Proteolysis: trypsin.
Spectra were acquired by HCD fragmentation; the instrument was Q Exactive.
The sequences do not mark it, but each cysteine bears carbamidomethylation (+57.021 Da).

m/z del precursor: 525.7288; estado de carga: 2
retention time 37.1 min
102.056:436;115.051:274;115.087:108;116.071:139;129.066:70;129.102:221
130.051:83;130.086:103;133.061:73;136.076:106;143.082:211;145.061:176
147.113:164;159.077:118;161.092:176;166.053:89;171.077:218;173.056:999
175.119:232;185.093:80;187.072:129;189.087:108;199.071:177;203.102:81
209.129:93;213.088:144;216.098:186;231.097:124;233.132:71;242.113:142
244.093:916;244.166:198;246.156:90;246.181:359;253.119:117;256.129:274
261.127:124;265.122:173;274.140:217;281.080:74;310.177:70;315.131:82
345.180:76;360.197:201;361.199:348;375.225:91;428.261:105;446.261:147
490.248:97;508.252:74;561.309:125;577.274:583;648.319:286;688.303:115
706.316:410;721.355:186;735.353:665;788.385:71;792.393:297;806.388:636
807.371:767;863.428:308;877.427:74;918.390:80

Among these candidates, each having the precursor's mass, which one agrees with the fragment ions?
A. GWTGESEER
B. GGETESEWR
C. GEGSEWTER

Answer: B

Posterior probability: 99%
Fragment assignments: 102.056 [immonium E]; 115.051 [b_2+]; 175.119 [y_1+]; 216.098 [a_3+]; 244.093 [b_3+]; 361.199 [y_2+]; 577.274 [y_4+]; 688.303 [y_5-H2O+]; 706.316 [y_5+]; 807.371 [y_6+]; 918.390 [y_7-H2O+]